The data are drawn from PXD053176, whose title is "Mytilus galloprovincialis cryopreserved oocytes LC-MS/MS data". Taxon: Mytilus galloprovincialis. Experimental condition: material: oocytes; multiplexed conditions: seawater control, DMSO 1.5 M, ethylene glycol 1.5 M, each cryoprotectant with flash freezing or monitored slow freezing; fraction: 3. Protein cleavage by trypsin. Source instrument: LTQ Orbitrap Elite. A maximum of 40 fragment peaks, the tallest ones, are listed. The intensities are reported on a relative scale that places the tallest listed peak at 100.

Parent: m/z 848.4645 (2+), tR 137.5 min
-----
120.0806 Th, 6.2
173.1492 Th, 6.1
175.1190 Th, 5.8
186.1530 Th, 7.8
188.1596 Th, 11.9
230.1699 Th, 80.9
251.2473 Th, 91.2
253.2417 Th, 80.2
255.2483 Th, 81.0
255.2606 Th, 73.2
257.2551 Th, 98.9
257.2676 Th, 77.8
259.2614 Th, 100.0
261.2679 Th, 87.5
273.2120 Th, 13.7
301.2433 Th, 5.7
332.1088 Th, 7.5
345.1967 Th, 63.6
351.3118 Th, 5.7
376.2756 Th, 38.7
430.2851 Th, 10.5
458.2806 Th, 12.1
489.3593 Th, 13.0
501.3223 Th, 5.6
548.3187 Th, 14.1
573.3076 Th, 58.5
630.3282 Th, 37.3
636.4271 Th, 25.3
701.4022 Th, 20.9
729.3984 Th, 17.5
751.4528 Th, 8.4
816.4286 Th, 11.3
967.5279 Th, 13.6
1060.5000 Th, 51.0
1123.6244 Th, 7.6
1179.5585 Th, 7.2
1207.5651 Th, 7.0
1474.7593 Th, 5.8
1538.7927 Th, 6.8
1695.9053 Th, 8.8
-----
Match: (+229.16)-DLDGVSEDFIK(+229.16) - 99%
Matched intensity: 38%; Organism: Mytilus galloprovincialis; Order not fixed by the main ion series: none
Identified fragments: intact tag at 230.1699, b1 at 345.1967, b3 at 573.3076, b8 at 1060.5000, y1 at 376.2756, b4 at 630.3282, y3 at 636.4271, a5 at 701.4022, b5 at 729.3984, y6 at 967.5279, y2 at 489.3593, b2 at 458.2806, b6 at 816.4286, a2 at 430.2851, y4 at 751.4528, y8 at 1123.6244, int. SED at 332.1088, b9 at 1207.5651, immonium F at 120.0806